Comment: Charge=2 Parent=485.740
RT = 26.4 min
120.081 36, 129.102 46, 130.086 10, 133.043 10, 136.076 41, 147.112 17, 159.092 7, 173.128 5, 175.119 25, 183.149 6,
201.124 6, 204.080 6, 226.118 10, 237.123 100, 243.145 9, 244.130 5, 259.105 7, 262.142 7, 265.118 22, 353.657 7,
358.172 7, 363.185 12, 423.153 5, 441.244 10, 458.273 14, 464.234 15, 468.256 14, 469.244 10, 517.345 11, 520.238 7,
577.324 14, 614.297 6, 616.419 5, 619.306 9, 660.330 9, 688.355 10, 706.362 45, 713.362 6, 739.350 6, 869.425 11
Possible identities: {"TYELTTDK": "very strong"}
Molecular formula: C42H67N9O17
Calculated monoisotopic mass: 969.4655 Da
Bonds covered: 7 of 7
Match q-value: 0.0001
Source protein: Alpha-2-macroglobulin (LOC127362918, A0A8P4G962)
Position in protein: 286-293
Order not shown by the fragments: none
Fragment assignments: [(147.112, "y1+"), (262.142, "y2+"), (363.185, "y3+"), (464.234, "y4+"), (577.324, "y5+"), (706.362, "y6+"), (869.425, "y7+"), (265.118, "b2+"), (129.102, "y1-H2O+"), (130.086, "y1-NH3+"), (244.130, "y2-H2O+"), (688.355, "y6-H2O+"), (237.123, "a2+"), (136.076, "imm Y")]

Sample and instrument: Source organism: Dicentrarchus labrax. Protein cleavage by trypsin. MS instrument: Orbitrap Exploris 480.